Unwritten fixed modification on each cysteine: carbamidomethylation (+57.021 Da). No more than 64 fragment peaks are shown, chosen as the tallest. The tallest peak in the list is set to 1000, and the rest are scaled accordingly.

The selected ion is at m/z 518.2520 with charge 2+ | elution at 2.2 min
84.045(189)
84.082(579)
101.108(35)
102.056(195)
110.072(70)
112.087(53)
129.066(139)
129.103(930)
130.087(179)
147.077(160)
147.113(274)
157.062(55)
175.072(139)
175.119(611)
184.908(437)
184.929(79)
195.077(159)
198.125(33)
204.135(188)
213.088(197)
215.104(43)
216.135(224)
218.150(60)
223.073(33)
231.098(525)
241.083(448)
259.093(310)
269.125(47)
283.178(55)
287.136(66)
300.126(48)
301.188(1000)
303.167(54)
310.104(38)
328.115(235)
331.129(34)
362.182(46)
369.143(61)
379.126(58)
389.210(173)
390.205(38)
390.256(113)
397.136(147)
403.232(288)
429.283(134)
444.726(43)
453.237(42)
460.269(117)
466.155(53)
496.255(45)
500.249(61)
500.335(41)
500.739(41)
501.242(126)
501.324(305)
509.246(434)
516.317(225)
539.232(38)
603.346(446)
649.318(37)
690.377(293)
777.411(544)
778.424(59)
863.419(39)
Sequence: EESSSSKPGK 99%
Elemental formula: C41H70N12O19
Calculated monoisotopic mass: 1034.4880 Da
Mass error: +1.4 ppm
Observed mass: 1034.489 Da
Peaks accounted for:
84.045(189) immonium E-H2O
84.082(579) immonium K-NH3
101.108(35) immonium K
102.056(195) a1
110.072(70) n/a
112.087(53) n/a
129.066(139) n/a
129.103(930) y1-H2O
130.087(179) y1-NH3
147.077(160) internal SS-CO
147.113(274) y1
157.062(55) internal SS-H2O
175.072(139) internal SS
175.119(611) n/a
184.908(437) n/a
184.929(79) n/a
195.077(159) n/a
198.125(33) internal SK-H2O
204.135(188) y2
213.088(197) n/a
215.104(43) n/a
216.135(224) internal SK
218.150(60) n/a
223.073(33) n/a
231.098(525) a2
241.083(448) b2-H2O
259.093(310) b2
269.125(47) n/a
283.178(55) y3-H2O
287.136(66) n/a
300.126(48) n/a
301.188(1000) y3
303.167(54) internal SSK
310.104(38) n/a
328.115(235) b3-H2O
331.129(34) n/a
362.182(46) n/a
369.143(61) n/a
379.126(58) n/a
389.210(173) y8++
390.205(38) n/a
390.256(113) n/a
397.136(147) n/a
403.232(288) n/a
429.283(134) y4
444.726(43) y9-H2O++
453.237(42) n/a
460.269(117) n/a
466.155(53) n/a
496.255(45) n/a
500.249(61) n/a
500.335(41) n/a
500.739(41) n/a
501.242(126) n/a
501.324(305) n/a
509.246(434) parent-H2O++
516.317(225) y5
539.232(38) n/a
603.346(446) y6
649.318(37) n/a
690.377(293) y7
777.411(544) y8
778.424(59) n/a
863.419(39) n/a

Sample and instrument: The specimen is from Homo sapiens. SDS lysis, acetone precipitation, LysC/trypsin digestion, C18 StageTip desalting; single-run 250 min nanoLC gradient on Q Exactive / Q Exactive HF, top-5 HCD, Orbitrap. Conditions of this sample: material: high-grade serous ovarian tumour tissue; clinical group: high-grade serous ovarian cancer. Proteins were cut into peptides with trypsin. The spectra were recorded with HCD fragmentation.